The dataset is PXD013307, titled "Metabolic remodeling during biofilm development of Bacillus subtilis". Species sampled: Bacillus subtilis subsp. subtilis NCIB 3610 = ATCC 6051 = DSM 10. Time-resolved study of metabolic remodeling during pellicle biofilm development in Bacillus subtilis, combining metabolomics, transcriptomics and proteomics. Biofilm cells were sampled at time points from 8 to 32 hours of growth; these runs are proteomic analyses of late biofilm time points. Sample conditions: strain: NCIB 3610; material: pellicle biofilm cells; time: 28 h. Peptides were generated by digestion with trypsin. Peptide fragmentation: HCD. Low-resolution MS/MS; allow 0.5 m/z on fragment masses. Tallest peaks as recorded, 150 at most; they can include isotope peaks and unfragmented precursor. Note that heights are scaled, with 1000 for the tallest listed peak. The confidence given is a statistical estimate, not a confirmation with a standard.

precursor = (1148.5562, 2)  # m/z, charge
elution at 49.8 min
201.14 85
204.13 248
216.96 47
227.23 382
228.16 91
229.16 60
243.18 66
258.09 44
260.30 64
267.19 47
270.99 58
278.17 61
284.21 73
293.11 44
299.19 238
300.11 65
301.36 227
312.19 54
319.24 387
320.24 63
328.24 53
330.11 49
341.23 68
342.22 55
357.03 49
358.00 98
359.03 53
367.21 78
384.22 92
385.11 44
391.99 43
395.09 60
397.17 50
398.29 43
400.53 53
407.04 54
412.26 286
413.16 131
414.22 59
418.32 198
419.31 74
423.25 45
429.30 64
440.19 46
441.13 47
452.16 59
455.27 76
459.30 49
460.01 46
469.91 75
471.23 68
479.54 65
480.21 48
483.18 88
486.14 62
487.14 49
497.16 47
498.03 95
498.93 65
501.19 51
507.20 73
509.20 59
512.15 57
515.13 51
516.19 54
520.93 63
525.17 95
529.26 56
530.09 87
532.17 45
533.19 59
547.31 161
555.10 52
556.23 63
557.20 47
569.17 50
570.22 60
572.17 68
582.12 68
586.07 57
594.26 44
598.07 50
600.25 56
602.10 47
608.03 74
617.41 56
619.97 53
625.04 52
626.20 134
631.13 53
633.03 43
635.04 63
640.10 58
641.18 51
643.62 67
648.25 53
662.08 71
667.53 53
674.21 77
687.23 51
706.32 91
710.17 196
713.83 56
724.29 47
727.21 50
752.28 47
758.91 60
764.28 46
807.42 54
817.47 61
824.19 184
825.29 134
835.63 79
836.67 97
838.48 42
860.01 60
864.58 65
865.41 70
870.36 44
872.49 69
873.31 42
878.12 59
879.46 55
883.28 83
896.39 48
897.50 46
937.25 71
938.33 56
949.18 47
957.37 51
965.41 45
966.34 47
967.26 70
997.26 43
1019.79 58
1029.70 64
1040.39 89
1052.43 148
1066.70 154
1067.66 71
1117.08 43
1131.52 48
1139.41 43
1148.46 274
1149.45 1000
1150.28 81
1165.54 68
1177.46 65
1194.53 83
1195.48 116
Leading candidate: LIGQIDTETMQELNYEVDGK
Posterior probability: 99%
Molecular formula: C98H158N24O37S; Explained intensity: 20%; Backbone bonds with an ion: 12 of 19; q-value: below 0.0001; Observed mass: 2295.098 Da; Order not fixed by the main ion series: I5-E8, T9-M10, E12-L13, G19-K20
Marked peaks: y2 204.13 | y3 319.24 | y4 418.32 | y5 547.31 | y6 710.17 | y7 824.19 | y9 1066.70 | y10 1194.53 | b2 227.23 | b3 284.21 | b4 412.26 | b8 870.36 | y4 13C 419.31 | y9 13C 1067.66